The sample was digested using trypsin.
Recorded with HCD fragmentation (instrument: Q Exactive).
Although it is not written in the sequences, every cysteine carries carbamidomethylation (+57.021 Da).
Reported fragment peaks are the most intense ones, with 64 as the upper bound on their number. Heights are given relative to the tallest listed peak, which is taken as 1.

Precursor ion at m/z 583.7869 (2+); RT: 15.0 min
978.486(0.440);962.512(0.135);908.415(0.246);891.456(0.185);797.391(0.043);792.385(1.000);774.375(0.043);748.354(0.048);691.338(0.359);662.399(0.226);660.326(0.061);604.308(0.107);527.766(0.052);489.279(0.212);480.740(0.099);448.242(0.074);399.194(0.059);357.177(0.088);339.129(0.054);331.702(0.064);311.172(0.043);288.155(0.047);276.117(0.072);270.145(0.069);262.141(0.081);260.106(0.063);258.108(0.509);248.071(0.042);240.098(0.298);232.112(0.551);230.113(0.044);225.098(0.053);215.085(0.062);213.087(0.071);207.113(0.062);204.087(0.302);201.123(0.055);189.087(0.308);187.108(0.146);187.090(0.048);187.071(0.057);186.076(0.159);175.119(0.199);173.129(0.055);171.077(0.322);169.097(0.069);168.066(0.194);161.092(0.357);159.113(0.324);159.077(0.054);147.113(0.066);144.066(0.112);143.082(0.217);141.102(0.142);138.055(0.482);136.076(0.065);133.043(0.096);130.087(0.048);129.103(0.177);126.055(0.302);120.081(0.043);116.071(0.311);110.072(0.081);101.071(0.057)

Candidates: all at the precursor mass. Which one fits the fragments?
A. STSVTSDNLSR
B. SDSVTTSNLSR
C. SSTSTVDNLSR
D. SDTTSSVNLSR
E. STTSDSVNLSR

A. Matched ions (b and y): 9 for A, 2 for B, 5 for C, 2 for D and 4 for E.

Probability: 99%
Annotation: 792.385 (y7); 258.108 (b3-H2O); 978.486 (y9); 691.338 (y6); 161.092 (a2); 159.113 (int(SV-CO)); 171.077 (b2-H2O); 189.087 (b2); 489.279 (y4); 175.119 (y1); 891.456 (y8); 187.108 (int(SV)); 604.308 (y5); 480.740 (y9-H2O^2+); 357.177 (b4-H2O); 276.117 (b3); 169.097 (int(SV-H2O)); 270.145 (int(TSV-H2O)); 201.123 (int(VT)); 173.129 (int(VT-CO)); 288.155 (int(TSV)); 774.375 (y7-H2O)